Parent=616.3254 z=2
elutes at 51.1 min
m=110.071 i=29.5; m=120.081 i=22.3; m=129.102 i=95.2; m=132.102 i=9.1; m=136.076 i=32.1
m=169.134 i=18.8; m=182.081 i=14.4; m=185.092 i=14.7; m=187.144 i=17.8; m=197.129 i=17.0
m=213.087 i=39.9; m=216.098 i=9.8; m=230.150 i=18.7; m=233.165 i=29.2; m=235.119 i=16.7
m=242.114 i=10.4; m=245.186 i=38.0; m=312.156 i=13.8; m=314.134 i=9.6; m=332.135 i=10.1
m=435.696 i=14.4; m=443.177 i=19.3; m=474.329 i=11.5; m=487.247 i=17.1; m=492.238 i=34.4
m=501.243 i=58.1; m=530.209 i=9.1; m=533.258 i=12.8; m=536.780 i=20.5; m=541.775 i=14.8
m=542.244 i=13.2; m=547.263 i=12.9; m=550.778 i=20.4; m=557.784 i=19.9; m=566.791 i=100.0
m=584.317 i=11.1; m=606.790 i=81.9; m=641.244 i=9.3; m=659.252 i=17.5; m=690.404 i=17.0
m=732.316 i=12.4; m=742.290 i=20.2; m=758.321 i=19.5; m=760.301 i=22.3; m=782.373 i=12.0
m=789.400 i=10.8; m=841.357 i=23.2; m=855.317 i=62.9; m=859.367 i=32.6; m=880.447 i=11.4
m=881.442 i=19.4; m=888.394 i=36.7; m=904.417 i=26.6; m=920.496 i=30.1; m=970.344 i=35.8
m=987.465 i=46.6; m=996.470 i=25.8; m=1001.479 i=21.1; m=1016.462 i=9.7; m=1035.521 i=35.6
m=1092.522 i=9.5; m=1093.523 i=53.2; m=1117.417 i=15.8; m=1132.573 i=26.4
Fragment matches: y1 at 132.102 | y2 at 245.186 | y4 at 474.329 | y6 at 690.404 | y8 at 920.496 | y9 at 1035.521 | y10 at 1132.573 | y10^2 at 566.791 | b2 at 197.129 | b3 at 312.156 | b5 at 542.244 | b7 at 758.321 | b8 at 859.367 | b9 at 987.465 | b10^2 at 550.778 | y10-18^2 at 557.784 | b8-18 at 841.357 | b10-18^2 at 541.775 | a2 at 169.134 | internal-PDT at 314.134 | internal-PDTE at 443.177 | internal-PDTES at 530.209 | internal-PDTESE at 659.252
Possible identities:
- VPDTESETKIL [confident, 99%]
Modified residues: none
Molecular formula: C53H90N12O21
Mass error: +1.5 ppm
Bond coverage: 8 of 10
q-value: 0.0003
From protein: Complement C3 (C3, Q2UVX4)
Location: 970-980
Measured neutral mass: 1230.636 Da

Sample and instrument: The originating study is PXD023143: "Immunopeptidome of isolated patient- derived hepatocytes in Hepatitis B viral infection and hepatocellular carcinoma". Species sampled: Homo sapiens. The study maps HLA class I peptides presented by primary hepatocytes isolated from liver tissue of patients with HBV infection and/or hepatocellular carcinoma, to find HBV-derived and tumour-associated antigen peptides for immunotherapy. Hepatocytes from tumour-free and tumour tissues were isolated without perfusion, HLA-I complexes were immunoprecipitated, and the eluted peptides were identified by LC-MS/MS. Measurement was carried out with no protease digestion. Fragmentation by HCD; spectra measured on Orbitrap Fusion Lumos.